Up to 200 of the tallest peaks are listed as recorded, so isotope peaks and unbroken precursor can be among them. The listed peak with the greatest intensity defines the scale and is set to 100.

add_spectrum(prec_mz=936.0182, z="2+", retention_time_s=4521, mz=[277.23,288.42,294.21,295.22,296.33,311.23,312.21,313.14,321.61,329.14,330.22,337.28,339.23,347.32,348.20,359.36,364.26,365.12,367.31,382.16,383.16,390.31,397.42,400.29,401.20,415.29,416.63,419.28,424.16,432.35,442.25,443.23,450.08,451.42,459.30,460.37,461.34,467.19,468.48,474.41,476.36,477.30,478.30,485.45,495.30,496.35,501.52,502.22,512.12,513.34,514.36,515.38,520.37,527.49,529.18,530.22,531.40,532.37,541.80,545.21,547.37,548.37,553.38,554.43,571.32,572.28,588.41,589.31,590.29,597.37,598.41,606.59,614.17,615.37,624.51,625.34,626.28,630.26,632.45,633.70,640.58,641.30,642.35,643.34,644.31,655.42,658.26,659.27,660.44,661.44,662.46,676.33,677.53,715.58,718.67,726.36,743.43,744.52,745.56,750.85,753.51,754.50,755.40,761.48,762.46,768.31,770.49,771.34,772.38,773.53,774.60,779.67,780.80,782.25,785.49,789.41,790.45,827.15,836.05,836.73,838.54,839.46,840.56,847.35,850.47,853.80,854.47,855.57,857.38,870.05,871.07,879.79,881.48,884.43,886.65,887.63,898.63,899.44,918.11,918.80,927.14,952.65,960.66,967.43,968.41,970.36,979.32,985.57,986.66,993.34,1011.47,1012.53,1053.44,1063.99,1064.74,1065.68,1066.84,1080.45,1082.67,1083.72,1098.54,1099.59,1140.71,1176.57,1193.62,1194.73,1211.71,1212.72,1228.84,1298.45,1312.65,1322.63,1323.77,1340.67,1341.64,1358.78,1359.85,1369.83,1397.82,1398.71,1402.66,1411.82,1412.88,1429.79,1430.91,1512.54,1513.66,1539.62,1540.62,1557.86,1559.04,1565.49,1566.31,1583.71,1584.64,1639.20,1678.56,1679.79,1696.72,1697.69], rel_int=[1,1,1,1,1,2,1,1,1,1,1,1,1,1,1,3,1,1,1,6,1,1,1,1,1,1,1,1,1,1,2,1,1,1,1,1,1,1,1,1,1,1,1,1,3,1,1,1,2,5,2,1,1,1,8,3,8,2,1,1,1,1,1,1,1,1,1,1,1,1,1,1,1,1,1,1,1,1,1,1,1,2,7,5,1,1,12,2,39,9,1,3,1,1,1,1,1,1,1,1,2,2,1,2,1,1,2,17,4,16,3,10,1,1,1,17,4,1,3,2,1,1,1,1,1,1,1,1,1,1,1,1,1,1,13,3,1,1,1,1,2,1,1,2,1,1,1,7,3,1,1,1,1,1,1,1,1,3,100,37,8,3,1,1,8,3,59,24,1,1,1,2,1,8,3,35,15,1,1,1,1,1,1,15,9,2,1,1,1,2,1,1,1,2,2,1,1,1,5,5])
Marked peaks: 359.36 y3 +AIR, 531.40 y5 +GD, 773.53 y7 +IE, 1082.67 y10 +PVL, 1211.71 y11 +E, 1358.78 y12 +F, 1429.79 y13 +A, 779.67 y14(2+) +Q, 836.05 y15(2+) +I, 442.25 b4, 789.41 b7 +AFE, 1098.54 b10 +PVL, 770.49 y14-H2O(2+), 495.30 b5-H2O, 771.34 b7-H2O, 1322.63 b12-H2O, 660.44 b6 or y6, 886.65 y8 or b8, 1193.62 y11-H2O or b11-H2O, 443.23 b4 13C, 532.37 y5 13C, 774.60 y7 13C, 790.45 b7 13C, 1083.72 y10 13C, 1099.59 b10 13C, 1212.72 y11 13C, 1359.85 y12 13C, 1430.91 y13 13C
Best candidate: LSIQAFEPVLIEGDAIR
Match probability: 99%
Other possibilities: none found
Share of listed intensity explained: 71%
Bonds covered: 9 of 16
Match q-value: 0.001
Stretches of unproven order: L1-S2, P8-L10, I11-E12, G13-D14, A15-R17

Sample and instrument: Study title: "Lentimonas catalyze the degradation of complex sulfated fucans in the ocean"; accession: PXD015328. Experimental condition: organism: Lentimonas sp; material: cells; extract: soluble proteins, in-gel tryptic digest. Proteolytic enzyme: trypsin. The measurements used LTQ Orbitrap as the mass spectrometer and CID for fragmentation. Expect fragment mass errors of up to 0.5 m/z.